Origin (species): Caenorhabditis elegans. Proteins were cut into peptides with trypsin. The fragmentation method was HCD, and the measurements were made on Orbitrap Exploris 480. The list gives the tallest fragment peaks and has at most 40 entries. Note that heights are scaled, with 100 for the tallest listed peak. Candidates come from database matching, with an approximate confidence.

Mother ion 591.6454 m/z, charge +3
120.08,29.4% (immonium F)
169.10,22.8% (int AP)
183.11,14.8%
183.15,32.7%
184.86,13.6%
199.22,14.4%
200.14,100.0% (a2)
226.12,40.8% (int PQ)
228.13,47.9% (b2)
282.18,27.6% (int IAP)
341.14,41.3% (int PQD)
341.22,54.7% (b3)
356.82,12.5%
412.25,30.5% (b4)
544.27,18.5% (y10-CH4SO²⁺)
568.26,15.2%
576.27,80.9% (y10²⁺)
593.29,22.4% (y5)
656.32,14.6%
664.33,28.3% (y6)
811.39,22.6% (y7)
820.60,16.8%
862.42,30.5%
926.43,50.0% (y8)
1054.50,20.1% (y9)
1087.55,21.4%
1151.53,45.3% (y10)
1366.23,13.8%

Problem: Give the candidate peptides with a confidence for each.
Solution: NLIAPIPQDFAAM[+15.9949]LDK
Posterior probability: 99%

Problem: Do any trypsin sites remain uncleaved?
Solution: Zero missed sites.

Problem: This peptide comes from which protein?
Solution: Transcription termination factor 2 (CELE_T23H2.3, P91494), residues 304 to 319.